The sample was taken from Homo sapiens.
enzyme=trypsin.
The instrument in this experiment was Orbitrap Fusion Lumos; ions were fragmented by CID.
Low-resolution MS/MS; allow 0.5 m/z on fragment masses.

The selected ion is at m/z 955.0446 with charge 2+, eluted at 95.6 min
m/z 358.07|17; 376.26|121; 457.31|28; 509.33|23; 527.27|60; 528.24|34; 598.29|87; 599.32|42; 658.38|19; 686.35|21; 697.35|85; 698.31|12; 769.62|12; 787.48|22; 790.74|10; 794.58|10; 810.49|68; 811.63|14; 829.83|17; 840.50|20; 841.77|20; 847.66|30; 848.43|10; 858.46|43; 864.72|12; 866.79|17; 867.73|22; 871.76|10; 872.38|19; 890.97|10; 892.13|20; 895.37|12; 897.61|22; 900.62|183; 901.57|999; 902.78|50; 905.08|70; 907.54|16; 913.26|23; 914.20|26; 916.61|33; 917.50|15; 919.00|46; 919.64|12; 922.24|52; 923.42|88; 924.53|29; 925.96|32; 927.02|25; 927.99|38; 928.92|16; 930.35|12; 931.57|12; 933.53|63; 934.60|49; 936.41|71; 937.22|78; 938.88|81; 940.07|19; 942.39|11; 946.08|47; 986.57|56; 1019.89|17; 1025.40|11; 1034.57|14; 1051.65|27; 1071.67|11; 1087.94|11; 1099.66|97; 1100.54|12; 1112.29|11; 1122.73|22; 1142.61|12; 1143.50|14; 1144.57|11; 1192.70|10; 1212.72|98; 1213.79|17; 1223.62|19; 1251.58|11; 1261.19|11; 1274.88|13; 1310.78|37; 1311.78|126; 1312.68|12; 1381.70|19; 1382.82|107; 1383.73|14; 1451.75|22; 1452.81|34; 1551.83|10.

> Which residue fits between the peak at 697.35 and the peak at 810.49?
The residue mass of leucine or isoleucine (L/I) is 113.08, which matches the gap of 113.14.

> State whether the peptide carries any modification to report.
Yes (a TMT 6/10/11-plex tag on the N-terminus, trioxidation on C13 and a TMT 6/10/11-plex tag on K14).

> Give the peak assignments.
376.26 = y1; 457.31 = b2; 509.33 = y2-H2O; 527.27 = y2; 598.29 = y3; 686.35 = b5; 697.35 = y4; 698.31 = y4 13C; 787.48 = b6; 810.49 = y5; 811.63 = y5 13C; 858.46 = b7; 923.42 = y6; 924.53 = y6 13C; 946.08 = parent-H2O²⁺; 986.57 = b8; 1051.65 = y7; 1099.66 = b9; 1100.54 = b9 13C; 1122.73 = y8; 1212.72 = b10; 1213.79 = b10 13C; 1310.78 = y10; 1311.78 = b11; 1312.68 = b11 13C; 1382.82 = b12; 1383.73 = b12 13C; 1452.81 = y12

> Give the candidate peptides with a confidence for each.
1. [TMT6plex]-QVAASTAQLLVAC[Trioxidation]K[TMT6plex]: 0.90

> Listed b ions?
b2, b5, b6, b7, b8, b9, b10, b11 and b12.